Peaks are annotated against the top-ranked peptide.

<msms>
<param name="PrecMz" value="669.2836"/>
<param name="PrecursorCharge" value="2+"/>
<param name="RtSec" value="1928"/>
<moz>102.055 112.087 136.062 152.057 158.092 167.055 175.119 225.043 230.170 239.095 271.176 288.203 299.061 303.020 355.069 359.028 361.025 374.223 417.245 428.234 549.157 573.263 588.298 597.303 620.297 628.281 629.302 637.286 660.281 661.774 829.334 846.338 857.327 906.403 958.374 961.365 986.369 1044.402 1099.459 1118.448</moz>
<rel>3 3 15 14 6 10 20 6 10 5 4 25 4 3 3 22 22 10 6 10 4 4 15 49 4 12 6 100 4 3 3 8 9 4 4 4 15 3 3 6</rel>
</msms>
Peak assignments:
- 175.119: y1 +R
- 288.203: y2 +L
- 417.245: y3 +E
- 846.338: y6 +Y(+79.97)GE
- 961.365: y7 +D
- 158.092: y1-NH3
- 271.176: y2-NH3
- 428.234: b2-CH4SO
- 857.327: b5-CH4SO
- 986.369: b6-CH4SO
- 1099.459: b7-CH4SO
- 620.297: prec-H3PO4^2
- 637.286: prec-CH4SO^2
- 660.281: prec-H2O^2
- 102.055: imm E
- 112.087: imm R-NH3
- 230.170: whole tag
Likeliest peptide: (+229.16)-M(+15.99)DY(+79.97)GEELR
ID confidence: 0.99
Modifications: a TMT 6/10/11-plex tag on the N-terminus, oxidation on M1 and phosphorylation on Y3; Calculated monoisotopic mass: 1336.5573 Da; Precursor mass error: -3.5 ppm; Bond coverage: 5 of 7; Precursor neutral mass: 1336.553 Da; Order not fixed by the main ion series: Y3-E5

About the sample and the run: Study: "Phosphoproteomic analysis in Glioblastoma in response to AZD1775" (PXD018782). Organism of origin: Homo sapiens. Experimental condition: strain: patient-derived xenograft line GBM84; material: glioblastoma xenograft tumour tissue; health: glioblastoma; method: TMT10plex labelling. Digestion enzyme: trypsin. Fragmentation: HCD.